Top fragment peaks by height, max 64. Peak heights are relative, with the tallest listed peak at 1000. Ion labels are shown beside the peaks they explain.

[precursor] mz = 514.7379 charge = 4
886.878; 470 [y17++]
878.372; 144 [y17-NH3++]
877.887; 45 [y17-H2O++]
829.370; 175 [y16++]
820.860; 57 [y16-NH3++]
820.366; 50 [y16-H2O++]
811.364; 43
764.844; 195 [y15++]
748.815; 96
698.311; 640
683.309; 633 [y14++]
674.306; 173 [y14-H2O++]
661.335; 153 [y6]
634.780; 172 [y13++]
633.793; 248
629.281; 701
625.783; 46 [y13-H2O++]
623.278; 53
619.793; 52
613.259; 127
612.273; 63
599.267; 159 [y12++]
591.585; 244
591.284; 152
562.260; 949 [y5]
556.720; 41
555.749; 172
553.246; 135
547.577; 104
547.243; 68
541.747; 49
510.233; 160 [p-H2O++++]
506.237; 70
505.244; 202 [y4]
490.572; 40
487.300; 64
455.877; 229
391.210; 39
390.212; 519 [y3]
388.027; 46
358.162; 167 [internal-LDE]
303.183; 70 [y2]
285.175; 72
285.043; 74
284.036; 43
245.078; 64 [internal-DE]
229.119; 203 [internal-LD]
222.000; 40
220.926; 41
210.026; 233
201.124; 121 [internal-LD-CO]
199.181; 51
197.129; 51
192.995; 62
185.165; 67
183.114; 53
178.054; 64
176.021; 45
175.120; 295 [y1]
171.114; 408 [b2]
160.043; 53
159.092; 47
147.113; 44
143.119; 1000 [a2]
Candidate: AVLDEYPAAAAVGEVGDSQR, carrying a calcium ion in place of two protons (+37.947 Da) at an undetermined site 90%

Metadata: The proteins were cleaved with trypsin. Spectrometer: Q Exactive.